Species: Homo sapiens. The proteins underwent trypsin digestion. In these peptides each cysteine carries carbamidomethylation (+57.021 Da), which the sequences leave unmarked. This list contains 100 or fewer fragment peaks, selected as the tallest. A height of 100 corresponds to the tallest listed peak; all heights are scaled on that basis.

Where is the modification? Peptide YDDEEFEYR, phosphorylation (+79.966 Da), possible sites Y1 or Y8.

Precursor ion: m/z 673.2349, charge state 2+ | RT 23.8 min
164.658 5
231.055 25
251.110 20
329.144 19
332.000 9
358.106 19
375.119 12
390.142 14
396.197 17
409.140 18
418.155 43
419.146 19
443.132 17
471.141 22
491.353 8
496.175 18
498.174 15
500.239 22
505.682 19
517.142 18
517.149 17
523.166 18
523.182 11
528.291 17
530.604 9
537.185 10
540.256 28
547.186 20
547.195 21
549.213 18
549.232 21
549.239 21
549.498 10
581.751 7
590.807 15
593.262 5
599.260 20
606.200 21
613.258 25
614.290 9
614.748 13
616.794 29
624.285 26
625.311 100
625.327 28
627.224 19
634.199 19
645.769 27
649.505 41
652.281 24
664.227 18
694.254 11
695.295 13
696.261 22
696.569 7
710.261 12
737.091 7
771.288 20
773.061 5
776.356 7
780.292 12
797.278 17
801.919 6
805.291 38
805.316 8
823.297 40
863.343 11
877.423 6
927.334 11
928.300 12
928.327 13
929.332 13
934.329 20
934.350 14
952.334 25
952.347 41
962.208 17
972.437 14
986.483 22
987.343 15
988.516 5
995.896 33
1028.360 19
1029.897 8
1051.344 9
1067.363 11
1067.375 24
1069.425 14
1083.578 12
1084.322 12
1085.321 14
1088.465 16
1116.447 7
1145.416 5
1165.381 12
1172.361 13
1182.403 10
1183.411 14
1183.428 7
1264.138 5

What is seen for y2 at 418.155, y5 at 823.297 and y6 at 952.347 fits Y8 and does not fit Y1. Site assignment: Y8 (YDDEEFEY(ph)R).

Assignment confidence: 99%
Ion assignments:
418.155,y2
547.195,y3
694.254,y4
823.297,y5
952.347,y6
1067.375,y7
1182.403,y8
523.166,b4
928.327,b7
805.291,y5-H2O
934.329,y6-H2O
1165.381,y8-NH3
634.199,b5-H2O
664.227,p-H2O^2
929.332,b7 M+1
1183.411,y8 M+1